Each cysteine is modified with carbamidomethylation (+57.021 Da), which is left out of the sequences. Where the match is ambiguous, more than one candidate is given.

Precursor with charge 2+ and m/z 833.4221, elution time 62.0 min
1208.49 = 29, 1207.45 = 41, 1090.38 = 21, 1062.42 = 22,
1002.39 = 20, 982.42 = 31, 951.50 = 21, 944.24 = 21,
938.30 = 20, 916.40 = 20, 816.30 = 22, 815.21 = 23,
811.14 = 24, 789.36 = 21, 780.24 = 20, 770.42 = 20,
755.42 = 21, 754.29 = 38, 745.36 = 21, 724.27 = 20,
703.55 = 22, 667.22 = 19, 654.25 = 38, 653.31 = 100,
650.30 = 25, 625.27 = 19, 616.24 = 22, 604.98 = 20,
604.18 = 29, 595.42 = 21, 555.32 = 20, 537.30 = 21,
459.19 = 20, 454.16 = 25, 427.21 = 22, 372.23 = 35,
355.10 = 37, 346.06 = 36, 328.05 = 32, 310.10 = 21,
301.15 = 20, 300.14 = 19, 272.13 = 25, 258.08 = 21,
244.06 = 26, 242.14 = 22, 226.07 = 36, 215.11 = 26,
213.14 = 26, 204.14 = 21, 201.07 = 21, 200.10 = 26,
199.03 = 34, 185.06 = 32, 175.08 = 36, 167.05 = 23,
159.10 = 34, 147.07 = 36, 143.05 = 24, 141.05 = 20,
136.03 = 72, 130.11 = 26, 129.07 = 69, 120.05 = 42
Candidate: [+42.0106]-SSELPQEVTPPSPAGK
Posterior probability: 0.99
PTMs: acetylation on the N-terminus; Elemental formula: C72H116N18O27; Calculated mass: 1664.8257 Da; Mass error: +2.3 ppm; Explained intensity: 34%; Cleavages seen: 8 of 15; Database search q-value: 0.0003; From protein: Dynamin GTPase domain-containing protein (A0A913Y8X3)
Annotated peaks: 653.31: y7, 129.07: y1-H2O, 1207.45: y12 or b11, 754.29: y8, 654.25: y7 13C, 346.06: b3, 147.07: y1, 372.23: y4, 199.03: b2-H2O, 328.05: b3-H2O, 982.42: y10, 427.21: y9++, 204.14: y2, 258.08: y3-NH3, 755.42: y8 13C, 459.19: b4 or y5, 667.22: b6-NH3

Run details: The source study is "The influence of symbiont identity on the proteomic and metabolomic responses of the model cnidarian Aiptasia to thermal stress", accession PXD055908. Taxonomy: Exaiptasia diaphana. Experimental condition: material: host tissue fraction (symbionts removed). Cleavage enzyme: trypsin. Instrument: Orbitrap Fusion Lumos (fragmentation by HCD). Low-resolution MS/MS; allow 0.5 m/z on fragment masses.